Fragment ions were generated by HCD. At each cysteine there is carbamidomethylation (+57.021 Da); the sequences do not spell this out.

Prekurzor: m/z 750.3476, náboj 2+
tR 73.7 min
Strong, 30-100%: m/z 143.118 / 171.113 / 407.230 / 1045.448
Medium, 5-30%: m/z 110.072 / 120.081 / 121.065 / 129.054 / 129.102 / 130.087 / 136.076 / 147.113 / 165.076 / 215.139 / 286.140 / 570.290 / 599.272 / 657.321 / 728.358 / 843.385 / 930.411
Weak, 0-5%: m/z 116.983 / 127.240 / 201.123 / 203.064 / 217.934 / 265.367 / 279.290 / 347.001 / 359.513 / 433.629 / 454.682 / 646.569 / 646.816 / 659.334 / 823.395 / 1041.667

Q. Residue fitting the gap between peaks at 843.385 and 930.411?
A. Peak-to-peak difference 87.026; matches serine (S), residue mass 87.032.

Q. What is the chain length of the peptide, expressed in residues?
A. A total of 13 residues.

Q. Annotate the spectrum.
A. {"147.113": "y1 +K", "407.230": "y3 +PY", "728.358": "y6 +ASY", "1045.448": "y9 +DSD", "570.290": "b5", "657.321": "b6 +S", "843.385": "b8 +DA", "930.411": "b9 +S", "129.102": "y1-H2O", "130.087": "y1-NH3", "599.272": "y11-H2O++", "143.118": "int(GI-CO)", "171.113": "int(GI)", "286.140": "int(GID)", "136.076": "immonium Y"}

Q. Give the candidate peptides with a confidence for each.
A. (+42.01)-NKGIDSDASYPYK
Chance of being right: 90%
Also possible: nothing close